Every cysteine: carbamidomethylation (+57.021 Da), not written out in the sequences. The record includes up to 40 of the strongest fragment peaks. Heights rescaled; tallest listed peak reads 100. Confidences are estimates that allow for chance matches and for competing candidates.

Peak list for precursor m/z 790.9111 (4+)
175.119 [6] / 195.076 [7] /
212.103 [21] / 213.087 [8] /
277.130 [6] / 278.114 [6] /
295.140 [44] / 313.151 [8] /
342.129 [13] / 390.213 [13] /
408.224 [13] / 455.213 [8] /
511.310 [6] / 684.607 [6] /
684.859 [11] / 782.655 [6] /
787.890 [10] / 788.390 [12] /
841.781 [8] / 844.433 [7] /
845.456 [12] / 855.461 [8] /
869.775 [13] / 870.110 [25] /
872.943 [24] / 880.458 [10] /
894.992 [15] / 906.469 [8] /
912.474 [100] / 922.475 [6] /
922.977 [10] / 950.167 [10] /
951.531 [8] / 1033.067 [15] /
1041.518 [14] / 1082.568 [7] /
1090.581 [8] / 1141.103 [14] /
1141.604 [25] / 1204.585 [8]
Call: NPTIPDELTDYIVGAYVELRREARNQK, probability 90%
Modified residues: none | Theoretical neutral mass: 3159.6313 Da | Cleavages seen: 10 of 26 | Species: Drosophila melanogaster | Neutral mass: 3159.615 Da | Order not shown by the fragments: N1-P2, P5-D6, E7-L8, G14-K27
Fragment matches: b2-NH3 195.076; b2 212.103; internal PD 213.087; b3-H2O 295.140; b3 313.151; internal PDE 342.129; b4-H2O 408.224; internal IPDE 455.213; y21^3 841.781; y14^2 845.456; y15^2 894.992; y23^3 912.474; y24^3 950.167; y16^2 951.531; y17^2 1033.067; y18^2 1090.581; y19^2 1141.103; y19^2 M+1 1141.604

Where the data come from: Sample: Drosophila melanogaster. Sample details: material: ovary; genotype: transgenic Zucchini-TurboID; treatment: bait: Zucchini-TurboID; extract: streptavidin-enriched biotinylated peptides. Cleavage enzyme: trypsin. Fragmentation: HCD; instrument: Orbitrap Eclipse.